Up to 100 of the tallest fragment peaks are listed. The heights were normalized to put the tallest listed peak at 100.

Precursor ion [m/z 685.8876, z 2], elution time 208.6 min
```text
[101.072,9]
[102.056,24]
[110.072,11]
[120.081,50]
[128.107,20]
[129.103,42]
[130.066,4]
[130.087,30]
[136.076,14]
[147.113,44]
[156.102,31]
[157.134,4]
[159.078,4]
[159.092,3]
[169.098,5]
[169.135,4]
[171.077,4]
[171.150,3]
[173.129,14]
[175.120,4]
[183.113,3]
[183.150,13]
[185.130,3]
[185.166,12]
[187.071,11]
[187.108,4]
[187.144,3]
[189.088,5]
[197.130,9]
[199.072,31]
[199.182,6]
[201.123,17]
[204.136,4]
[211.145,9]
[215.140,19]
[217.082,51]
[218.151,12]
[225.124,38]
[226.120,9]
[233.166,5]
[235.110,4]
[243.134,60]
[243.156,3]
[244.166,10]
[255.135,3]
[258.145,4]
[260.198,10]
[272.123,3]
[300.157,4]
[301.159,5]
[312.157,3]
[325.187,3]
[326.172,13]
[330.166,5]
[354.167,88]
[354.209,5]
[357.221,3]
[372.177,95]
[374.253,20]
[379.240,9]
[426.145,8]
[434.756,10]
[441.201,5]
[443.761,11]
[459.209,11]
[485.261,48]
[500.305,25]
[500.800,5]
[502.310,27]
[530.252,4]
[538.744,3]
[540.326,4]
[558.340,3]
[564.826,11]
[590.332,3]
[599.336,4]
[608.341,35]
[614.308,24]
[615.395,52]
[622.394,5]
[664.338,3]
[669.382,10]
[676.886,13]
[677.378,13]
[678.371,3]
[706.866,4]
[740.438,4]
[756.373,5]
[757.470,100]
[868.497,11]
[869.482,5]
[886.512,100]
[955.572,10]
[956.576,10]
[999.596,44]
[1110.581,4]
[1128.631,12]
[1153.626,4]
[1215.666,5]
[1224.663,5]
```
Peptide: [Acetyl]-LSELEAALQRAK
Confidence in the match: almost certain
Theoretical neutral mass: 1369.7565 Da | Cleavages seen: 10 of 11 | Measured neutral mass: 1369.761 Da | Residues whose order the peaks leave open: none
Ion assignments: 101.072 imm. Q, 102.056 imm. E, 128.107 a(1), 129.103 y(1)-H2O, 130.087 y(1)-NH3, 147.113 y(1), 156.102 b(1), 157.134 internal AL-CO, 185.130 internal AL, 189.088 internal SE-CO, 199.072 internal SE-H2O, 201.123 y(2)-NH3, 215.140 a(2), 217.082 internal SE, 218.151 y(2), 225.124 b(2)-H2O, 243.134 b(2), 272.123 internal EAA, 312.157 internal SEL-H2O, 330.166 internal SEL, 354.167 b(3)-H2O, 357.221 y(3)-NH3, 372.177 b(3), 374.253 y(3), 379.240 y(7)++, 434.756 y(8)-H2O++, 443.761 y(8)++, 459.209 internal SELE, 485.261 b(4), 500.305 y(9)++, 502.310 y(4), 564.826 y(10)++, 599.336 y(11)-H2O++, 608.341 y(11)++, 614.308 b(5), 615.395 y(5), 676.886 p-H2O++, 677.378 p-NH3++, 740.438 y(7)-NH3, 756.373 b(7), 757.470 y(7), 868.497 y(8)-H2O, 869.482 y(8)-NH3, 886.512 y(8), 999.596 y(9), 1128.631 y(10), 1153.626 b(10), 1215.666 y(11), 1224.663 b(11)

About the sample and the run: The biological material was derived from Homo sapiens. The sample: method: Q Exactive, LC-MS/MS. The proteins had been digested by trypsin. Fragmentation used: HCD.